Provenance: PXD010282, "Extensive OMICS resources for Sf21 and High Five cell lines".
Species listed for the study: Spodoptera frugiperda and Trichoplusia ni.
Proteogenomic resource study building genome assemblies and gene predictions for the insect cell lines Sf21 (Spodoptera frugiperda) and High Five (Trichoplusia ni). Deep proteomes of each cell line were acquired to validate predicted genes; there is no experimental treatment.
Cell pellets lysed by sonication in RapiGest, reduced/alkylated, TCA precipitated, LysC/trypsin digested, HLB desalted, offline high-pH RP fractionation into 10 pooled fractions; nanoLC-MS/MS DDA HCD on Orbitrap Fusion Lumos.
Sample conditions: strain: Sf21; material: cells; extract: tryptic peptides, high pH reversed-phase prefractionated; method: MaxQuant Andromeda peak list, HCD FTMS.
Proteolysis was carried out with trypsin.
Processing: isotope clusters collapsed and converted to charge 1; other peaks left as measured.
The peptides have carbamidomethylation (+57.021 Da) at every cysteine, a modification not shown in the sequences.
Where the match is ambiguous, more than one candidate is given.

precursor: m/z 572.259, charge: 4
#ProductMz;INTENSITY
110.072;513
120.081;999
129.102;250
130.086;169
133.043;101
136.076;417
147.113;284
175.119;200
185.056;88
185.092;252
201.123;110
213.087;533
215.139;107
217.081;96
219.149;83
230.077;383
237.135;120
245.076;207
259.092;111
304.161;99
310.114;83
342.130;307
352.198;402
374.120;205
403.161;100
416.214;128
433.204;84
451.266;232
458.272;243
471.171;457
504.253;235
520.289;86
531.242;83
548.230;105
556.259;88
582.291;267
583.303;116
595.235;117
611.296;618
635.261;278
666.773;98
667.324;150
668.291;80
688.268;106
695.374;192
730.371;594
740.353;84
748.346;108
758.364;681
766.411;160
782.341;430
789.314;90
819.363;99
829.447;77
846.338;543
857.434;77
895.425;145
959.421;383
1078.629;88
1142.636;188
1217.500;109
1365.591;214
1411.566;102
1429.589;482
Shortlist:
* TLHVCFVPDEEIGGHDGM[Oxidation]EK (prob. 0.99)
Modifications: oxidation on M18; Molecular formula: C97H148N26O34S2; Calculated mass: 2285.0093 Da; Explained intensity: 72%; Bond coverage: 13 of 19; Residues the ladder does not order: T1-L2, G14-H15, D16-E19
Labelled peaks:
  110.07 H immonium
  120.08 F immonium
  129.10 y1-H2O
  130.09 y1-NH3
  133.04 C(cam) immonium
  147.11 y1
  185.09 int(PD-CO)
  213.09 int(PD)
  215.14 b2
  217.08 int(DE-CO)
  237.14 int(HV)
  245.08 int(DE)
  259.09 int(EE)
  310.11 int(GHD)
  342.13 int(PDE)
  352.20 b3
  374.12 int(DEE)
  416.21 y4-CH4SO
  451.27 b4
  471.17 int(PDEE)
  531.24 y5-CH4SO
  556.26 p-CH4SO^4
  583.30 a5
  595.24 y5
  611.30 b5
  666.77 y12^2
  730.37 a6
  740.35 b6-H2O
  758.36 b6
  782.34 y8-CH4SO
  789.31 y7
  846.34 y8
  857.43 b7
  895.43 y9-CH4SO
  959.42 y9
  1217.50 y11
  1365.59 y13-CH4SO
  1411.57 y13-H2O
  1429.59 y13